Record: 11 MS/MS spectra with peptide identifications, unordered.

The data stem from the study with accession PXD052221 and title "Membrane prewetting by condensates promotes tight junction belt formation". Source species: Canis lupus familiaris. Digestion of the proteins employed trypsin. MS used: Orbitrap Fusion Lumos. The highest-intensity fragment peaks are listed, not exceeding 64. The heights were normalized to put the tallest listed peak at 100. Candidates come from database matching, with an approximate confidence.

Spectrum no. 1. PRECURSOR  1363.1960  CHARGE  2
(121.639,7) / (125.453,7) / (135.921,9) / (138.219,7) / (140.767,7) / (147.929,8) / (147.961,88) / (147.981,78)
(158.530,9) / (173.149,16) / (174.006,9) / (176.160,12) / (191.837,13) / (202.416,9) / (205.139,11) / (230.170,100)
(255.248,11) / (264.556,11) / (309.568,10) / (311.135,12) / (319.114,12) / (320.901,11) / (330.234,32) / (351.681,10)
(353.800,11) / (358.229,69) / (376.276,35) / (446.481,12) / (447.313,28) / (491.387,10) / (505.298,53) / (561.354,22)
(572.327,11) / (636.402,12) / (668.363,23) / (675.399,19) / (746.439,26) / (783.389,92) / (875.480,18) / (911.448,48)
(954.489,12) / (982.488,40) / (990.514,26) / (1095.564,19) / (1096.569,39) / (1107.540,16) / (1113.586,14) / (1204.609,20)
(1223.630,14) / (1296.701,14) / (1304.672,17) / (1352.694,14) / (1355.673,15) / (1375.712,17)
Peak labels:
m/z 376.276: y1
m/z 447.313: y2
m/z 561.354: y3
m/z 675.399: y4
m/z 746.439: y5
m/z 875.480: y6
m/z 990.514: y7
m/z 1204.609: y9
m/z 358.229: b1
m/z 505.298: b2
m/z 668.363: b3
m/z 783.389: b4
m/z 911.448: b5
m/z 982.488: b6
m/z 1095.564: b7
m/z 1223.630: b8
m/z 330.234: a1
m/z 954.489: a6
m/z 230.170: tag ion
Likeliest peptide: [TMT6plex]-QFYDQALQQAVVDDEANNAK[TMT6plex] 99%
Mass error: +0.5 ppm; Observed mass: 2724.377 Da; Order taken from the database: Q9-V11, V12-D13

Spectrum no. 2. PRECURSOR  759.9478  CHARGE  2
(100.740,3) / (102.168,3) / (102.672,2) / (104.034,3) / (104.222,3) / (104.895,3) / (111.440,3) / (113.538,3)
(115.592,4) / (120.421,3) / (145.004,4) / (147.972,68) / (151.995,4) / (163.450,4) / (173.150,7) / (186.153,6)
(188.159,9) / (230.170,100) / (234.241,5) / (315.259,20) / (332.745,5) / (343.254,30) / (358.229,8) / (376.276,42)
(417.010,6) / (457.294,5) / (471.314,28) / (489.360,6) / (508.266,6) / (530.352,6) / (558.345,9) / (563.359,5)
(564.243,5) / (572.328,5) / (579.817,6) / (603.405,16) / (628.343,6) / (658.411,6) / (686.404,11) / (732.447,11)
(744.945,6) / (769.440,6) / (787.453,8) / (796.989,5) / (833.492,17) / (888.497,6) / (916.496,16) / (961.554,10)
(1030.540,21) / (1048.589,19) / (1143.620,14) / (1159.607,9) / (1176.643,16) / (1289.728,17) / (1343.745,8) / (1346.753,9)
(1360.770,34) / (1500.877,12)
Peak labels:
m/z 376.276: y1
m/z 489.360: y2
m/z 603.405: y3
m/z 732.447: y4
m/z 833.492: y5
m/z 961.554: y6
m/z 1048.589: y7
m/z 1176.643: y8
m/z 343.254: b1
m/z 471.314: b2
m/z 558.345: b3
m/z 686.404: b4
m/z 787.453: b5
m/z 916.496: b6
m/z 1030.540: b7
m/z 1143.620: b8
m/z 1159.607: y8-17
m/z 579.817: y8-18^2
m/z 769.440: b5-18
m/z 315.259: a1
m/z 530.352: a3
m/z 658.411: a4
m/z 888.497: a6
m/z 230.170: tag ion
Likeliest peptide: [TMT6plex]-LQSQTENLK[TMT6plex] 99%
Mass error: -0.6 ppm; Observed mass: 1517.881 Da; Order taken from the database: none

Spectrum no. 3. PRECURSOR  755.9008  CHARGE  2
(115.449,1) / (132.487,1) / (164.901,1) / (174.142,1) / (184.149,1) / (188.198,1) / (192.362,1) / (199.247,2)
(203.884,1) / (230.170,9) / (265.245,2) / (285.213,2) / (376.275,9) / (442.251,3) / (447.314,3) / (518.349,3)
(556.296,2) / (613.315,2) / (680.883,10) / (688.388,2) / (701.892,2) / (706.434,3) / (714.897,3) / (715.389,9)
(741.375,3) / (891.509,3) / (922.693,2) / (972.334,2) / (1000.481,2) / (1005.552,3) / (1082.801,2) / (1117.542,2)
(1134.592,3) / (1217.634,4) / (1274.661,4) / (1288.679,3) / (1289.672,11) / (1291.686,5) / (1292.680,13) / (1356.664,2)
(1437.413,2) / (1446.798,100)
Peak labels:
m/z 376.275: y1
m/z 447.314: y2
m/z 518.349: y3
m/z 706.434: y5
m/z 891.509: y7
m/z 1005.552: y8
m/z 1134.592: y9
m/z 442.251: b2-64
m/z 556.296: b3-64
m/z 613.315: b4-64
m/z 741.375: b5-64
m/z 230.170: tag ion
Likeliest peptide: [TMT6plex]-M[Oxidation]ENGQSTAAK[TMT6plex] 90%
Mass error: +0.5 ppm; Observed mass: 1509.787 Da; Order taken from the database: G4-Q5, S6-T7

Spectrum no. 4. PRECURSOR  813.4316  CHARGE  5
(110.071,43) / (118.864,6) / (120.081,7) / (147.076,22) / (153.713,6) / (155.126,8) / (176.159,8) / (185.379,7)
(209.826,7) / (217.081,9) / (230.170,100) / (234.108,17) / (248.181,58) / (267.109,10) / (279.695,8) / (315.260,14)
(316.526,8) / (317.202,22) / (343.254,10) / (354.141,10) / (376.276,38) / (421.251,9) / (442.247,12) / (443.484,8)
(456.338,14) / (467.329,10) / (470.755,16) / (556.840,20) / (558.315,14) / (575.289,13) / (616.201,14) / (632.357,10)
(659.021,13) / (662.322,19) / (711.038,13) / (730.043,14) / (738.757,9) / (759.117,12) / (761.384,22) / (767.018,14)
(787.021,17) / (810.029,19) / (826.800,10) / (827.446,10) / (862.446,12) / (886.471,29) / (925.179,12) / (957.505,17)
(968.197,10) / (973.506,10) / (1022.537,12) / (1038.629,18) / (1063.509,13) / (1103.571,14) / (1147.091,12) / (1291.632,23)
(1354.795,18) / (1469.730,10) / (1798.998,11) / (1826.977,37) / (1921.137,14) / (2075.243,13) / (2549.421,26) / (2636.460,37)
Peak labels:
m/z 376.276: y1
m/z 467.329: y4^2
m/z 2075.243: y12
m/z 759.117: y14^3
m/z 317.202: b1
m/z 575.289: b3
m/z 662.322: b4
m/z 761.384: b5
m/z 862.446: b6
m/z 1063.509: b9
m/z 1291.632: b11
m/z 810.029: p-17^5
m/z 354.141: int EHS
m/z 110.071: imm H
m/z 230.170: tag ion
Likeliest peptide: [TMT6plex]-SEESVTGSGVEHSASDAEPGK[TMT6plex]EESWVSIK[TMT6plex]K[TMT6plex] 90%
Mass error: +0.3 ppm; Observed mass: 4062.122 Da; Order taken from the database: G7-G9, V10-E11, H12-D16, A17-E18, P19-V26, S27-K29

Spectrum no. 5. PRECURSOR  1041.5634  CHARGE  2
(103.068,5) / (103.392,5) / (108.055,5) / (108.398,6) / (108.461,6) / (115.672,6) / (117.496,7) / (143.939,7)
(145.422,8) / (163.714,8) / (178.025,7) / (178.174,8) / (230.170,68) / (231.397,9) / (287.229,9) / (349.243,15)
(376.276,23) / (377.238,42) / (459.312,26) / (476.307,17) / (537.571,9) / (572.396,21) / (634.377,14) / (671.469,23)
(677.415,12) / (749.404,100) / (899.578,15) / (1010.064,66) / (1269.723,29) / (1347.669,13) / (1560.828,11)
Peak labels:
m/z 376.276: y1
m/z 377.238: b1
m/z 476.307: b2
m/z 634.377: b4
m/z 749.404: b5
m/z 1347.669: b11
m/z 459.312: y2-64
m/z 572.396: y3-64
m/z 671.469: y4-64
m/z 899.578: y6-64
m/z 1269.723: y10-64
m/z 349.243: a1
m/z 230.170: tag ion
Likeliest peptide: [TMT6plex]-FVGTDPASDEVVLM[Oxidation]K[TMT6plex] 90%
Mass error: +0.1 ppm; Observed mass: 2081.112 Da; Order taken from the database: G3-T4, P6-V11, V12-M14

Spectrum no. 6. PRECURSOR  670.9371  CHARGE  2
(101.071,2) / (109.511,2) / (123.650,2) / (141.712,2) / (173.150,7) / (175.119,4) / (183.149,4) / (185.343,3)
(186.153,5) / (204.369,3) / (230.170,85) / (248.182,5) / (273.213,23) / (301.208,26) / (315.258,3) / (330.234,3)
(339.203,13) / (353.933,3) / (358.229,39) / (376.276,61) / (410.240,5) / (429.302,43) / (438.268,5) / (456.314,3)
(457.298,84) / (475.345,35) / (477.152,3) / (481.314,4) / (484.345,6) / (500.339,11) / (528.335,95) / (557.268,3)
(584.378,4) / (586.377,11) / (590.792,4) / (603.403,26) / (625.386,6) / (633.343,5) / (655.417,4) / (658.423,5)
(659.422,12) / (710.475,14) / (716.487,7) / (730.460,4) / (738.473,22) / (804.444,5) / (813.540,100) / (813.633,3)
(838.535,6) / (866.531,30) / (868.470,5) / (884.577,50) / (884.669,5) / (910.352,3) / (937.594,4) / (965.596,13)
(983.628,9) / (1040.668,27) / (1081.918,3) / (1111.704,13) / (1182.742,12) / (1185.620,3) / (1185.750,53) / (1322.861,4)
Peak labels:
m/z 376.276: y1
m/z 475.345: y2
m/z 603.403: y3
m/z 716.487: y4
m/z 813.540: y5
m/z 884.577: y6
m/z 1040.668: y8
m/z 301.208: b1
m/z 358.229: b2
m/z 457.298: b3
m/z 528.335: b4
m/z 625.386: b5
m/z 738.473: b6
m/z 866.531: b7
m/z 965.596: b8
m/z 586.377: y3-17
m/z 273.213: a1
m/z 330.234: a2
m/z 429.302: a3
m/z 500.339: a4
m/z 710.475: a6
m/z 838.535: a7
m/z 339.203: int PLQ
m/z 410.240: int APLQ
m/z 438.268: int PLQV
m/z 101.071: imm Q
m/z 230.170: tag ion
Likeliest peptide: [TMT6plex]-AGVAPLQVK[TMT6plex] 99%
Mass error: +0.2 ppm; Observed mass: 1339.860 Da; Order taken from the database: none

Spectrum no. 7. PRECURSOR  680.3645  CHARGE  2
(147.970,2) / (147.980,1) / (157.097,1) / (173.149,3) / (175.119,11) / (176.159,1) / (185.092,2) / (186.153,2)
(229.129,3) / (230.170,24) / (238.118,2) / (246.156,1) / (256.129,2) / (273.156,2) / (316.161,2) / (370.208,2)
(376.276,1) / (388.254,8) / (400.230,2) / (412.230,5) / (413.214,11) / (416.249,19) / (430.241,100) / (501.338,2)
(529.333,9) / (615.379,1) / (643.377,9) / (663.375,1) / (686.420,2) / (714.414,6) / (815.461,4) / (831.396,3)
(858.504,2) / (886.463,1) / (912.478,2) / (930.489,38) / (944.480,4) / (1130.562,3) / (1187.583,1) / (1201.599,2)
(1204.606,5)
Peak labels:
m/z 175.119: y1
m/z 246.156: y2
m/z 430.241: y4
m/z 831.396: y8
m/z 944.480: y9
m/z 416.249: b1
m/z 529.333: b2
m/z 643.377: b3
m/z 714.414: b4
m/z 815.461: b5
m/z 930.489: b6
m/z 229.129: y2-17
m/z 316.161: y3-17
m/z 412.230: y4-18
m/z 413.214: y4-17
m/z 912.478: b6-18
m/z 388.254: a1
m/z 501.338: a2
m/z 615.379: a3
m/z 686.420: a4
m/z 157.097: int PS-28
m/z 185.092: int PS
m/z 238.118: int PSA-18
m/z 256.129: int PSA
m/z 230.170: tag ion
Likeliest peptide: [TMT6plex]-WINATDPSAR 99%
Mass error: -0.1 ppm; Observed mass: 1358.714 Da; Order taken from the database: P7-S8

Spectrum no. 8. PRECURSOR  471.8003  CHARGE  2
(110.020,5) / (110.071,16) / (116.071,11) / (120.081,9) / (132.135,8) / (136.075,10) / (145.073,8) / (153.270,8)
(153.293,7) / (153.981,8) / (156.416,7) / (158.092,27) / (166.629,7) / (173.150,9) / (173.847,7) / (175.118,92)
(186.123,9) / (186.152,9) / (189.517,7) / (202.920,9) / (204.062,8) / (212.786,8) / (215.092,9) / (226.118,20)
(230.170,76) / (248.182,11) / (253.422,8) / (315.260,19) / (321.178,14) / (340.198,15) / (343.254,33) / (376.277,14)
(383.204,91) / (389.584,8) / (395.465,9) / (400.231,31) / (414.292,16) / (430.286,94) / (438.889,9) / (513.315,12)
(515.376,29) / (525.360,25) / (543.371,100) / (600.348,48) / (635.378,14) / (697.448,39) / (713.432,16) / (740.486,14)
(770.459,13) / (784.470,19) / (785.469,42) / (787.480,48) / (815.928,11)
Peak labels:
m/z 175.118: y1
m/z 400.231: y4
m/z 513.315: y5
m/z 600.348: y6
m/z 343.254: b1
m/z 430.286: b2
m/z 543.371: b3
m/z 697.448: b5
m/z 158.092: y1-17
m/z 383.204: y4-17
m/z 525.360: b3-18
m/z 315.260: a1
m/z 515.376: a3
m/z 226.118: int PGA
m/z 230.170: tag ion
Likeliest peptide: [TMT6plex]-LSIPGAR 90%
Mass error: -0.1 ppm; Observed mass: 941.586 Da; Order taken from the database: P4-G5

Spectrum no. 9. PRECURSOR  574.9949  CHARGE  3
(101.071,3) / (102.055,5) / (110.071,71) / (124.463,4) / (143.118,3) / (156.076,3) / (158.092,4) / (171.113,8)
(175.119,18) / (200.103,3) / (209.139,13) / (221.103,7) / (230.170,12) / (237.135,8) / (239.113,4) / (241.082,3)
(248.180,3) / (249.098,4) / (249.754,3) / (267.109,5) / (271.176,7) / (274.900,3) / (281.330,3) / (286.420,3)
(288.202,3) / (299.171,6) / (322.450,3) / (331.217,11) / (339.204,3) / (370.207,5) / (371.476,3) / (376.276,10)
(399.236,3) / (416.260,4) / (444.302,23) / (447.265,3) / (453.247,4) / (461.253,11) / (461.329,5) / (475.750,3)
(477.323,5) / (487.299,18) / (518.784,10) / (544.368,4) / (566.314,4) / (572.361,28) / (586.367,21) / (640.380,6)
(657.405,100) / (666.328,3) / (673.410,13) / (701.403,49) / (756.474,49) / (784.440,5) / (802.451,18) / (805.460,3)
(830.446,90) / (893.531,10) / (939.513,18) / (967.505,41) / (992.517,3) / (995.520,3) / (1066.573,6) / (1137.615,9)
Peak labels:
m/z 175.119: y1
m/z 288.202: y2
m/z 416.260: y3
m/z 487.299: y4
m/z 586.367: y5
m/z 657.405: y6
m/z 756.474: y7
m/z 893.531: y8
m/z 447.265: y8^2
m/z 331.217: b1
m/z 444.302: b2
m/z 572.361: b3
m/z 701.403: b4
m/z 830.446: b5
m/z 967.505: b6
m/z 1066.573: b7
m/z 1137.615: b8
m/z 158.092: y1-17
m/z 271.176: y2-17
m/z 399.236: y3-17
m/z 640.380: y6-17
m/z 544.368: a3
m/z 673.410: a4
m/z 802.451: a5
m/z 939.513: a6
m/z 143.118: int VA-28
m/z 171.113: int VA
m/z 200.103: int AQ
m/z 209.139: int HV-28
m/z 237.135: int HV
m/z 239.113: int EH-28
m/z 249.098: int EH-18
m/z 267.109: int EH
m/z 299.171: int VAQ
m/z 370.207: int AVAQ
m/z 101.071: imm Q
m/z 102.055: imm E
m/z 110.071: imm H
m/z 230.170: tag ion
Likeliest peptide: [TMT6plex]-TLQEEHVAVAQLR 99%
Mass error: +0.1 ppm; Observed mass: 1721.963 Da; Order taken from the database: none

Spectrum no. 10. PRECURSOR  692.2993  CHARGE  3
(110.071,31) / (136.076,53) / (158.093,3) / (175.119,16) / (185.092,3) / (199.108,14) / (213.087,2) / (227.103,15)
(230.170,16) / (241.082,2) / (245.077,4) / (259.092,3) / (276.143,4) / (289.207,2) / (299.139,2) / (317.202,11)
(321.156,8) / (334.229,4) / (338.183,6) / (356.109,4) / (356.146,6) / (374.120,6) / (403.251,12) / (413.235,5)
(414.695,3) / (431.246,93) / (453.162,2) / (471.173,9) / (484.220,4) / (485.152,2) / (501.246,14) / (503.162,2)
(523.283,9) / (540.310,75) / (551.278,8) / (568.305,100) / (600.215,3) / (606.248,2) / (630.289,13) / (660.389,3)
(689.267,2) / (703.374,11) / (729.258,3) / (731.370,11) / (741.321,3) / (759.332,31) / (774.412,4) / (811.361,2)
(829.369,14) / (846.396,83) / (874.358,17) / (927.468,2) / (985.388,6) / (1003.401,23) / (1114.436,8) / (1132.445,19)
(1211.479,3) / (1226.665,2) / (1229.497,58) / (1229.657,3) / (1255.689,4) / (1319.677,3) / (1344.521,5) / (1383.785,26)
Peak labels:
m/z 175.119: y1
m/z 338.183: y2
m/z 501.246: y3
m/z 630.289: y4
m/z 759.332: y5
m/z 874.358: y6
m/z 1003.401: y7
m/z 1132.445: y8
m/z 1229.497: y9
m/z 1344.521: y10
m/z 317.202: b1
m/z 431.246: b2
m/z 568.305: b3
m/z 731.370: b4
m/z 846.396: b5
m/z 158.093: y1-17
m/z 321.156: y2-17
m/z 484.220: y3-17
m/z 741.321: y5-18
m/z 985.388: y7-18
m/z 1114.436: y8-18
m/z 1211.479: y9-18
m/z 606.248: y9-18^2
m/z 413.235: b2-18
m/z 551.278: b3-17
m/z 276.143: b3-17^2
m/z 829.369: b5-17
m/z 414.695: b5-18^2
m/z 289.207: a1
m/z 403.251: a2
m/z 540.310: a3
m/z 703.374: a4
m/z 185.092: int DP-28
m/z 199.108: int PE-28
m/z 213.087: int DP
m/z 227.103: int PE
m/z 241.082: int EE-18
m/z 245.077: int ED
m/z 259.092: int EE
m/z 356.109: int EED-18
m/z 356.146: int PEE
m/z 374.120: int EED
m/z 471.173: int DPEE
m/z 503.162: int EEDE
m/z 600.215: int PEEDE
m/z 729.258: int PEEDEE
m/z 110.071: imm H
m/z 136.076: imm Y
m/z 230.170: tag ion
Likeliest peptide: [TMT6plex]-SNHYDPEEDEEYYR 99%
Mass error: +0.3 ppm; Observed mass: 2073.876 Da; Order taken from the database: none

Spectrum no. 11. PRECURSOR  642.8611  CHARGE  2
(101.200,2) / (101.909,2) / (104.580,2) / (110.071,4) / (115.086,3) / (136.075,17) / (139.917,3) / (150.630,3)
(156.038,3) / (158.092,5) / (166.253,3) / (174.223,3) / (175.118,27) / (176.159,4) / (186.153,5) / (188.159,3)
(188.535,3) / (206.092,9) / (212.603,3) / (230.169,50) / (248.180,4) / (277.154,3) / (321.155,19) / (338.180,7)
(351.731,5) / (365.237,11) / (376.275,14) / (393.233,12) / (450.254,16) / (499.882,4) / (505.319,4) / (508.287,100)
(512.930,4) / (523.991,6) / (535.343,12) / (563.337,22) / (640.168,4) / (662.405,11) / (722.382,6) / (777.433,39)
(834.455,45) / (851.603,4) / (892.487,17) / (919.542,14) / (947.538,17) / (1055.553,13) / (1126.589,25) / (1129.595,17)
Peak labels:
m/z 175.118: y1
m/z 338.180: y2
m/z 508.287: y4
m/z 722.382: y6
m/z 892.487: y8
m/z 393.233: b1
m/z 450.254: b2
m/z 563.337: b3
m/z 662.405: b4
m/z 777.433: b5
m/z 834.455: b6
m/z 947.538: b7
m/z 158.092: y1-17
m/z 321.155: y2-17
m/z 365.237: a1
m/z 535.343: a3
m/z 919.542: a7
m/z 277.154: int IY
m/z 136.075: imm Y
m/z 230.169: tag ion
Likeliest peptide: [TMT6plex]-YGIVDGIYR 99%
Mass error: -0.0 ppm; Observed mass: 1283.708 Da; Order taken from the database: none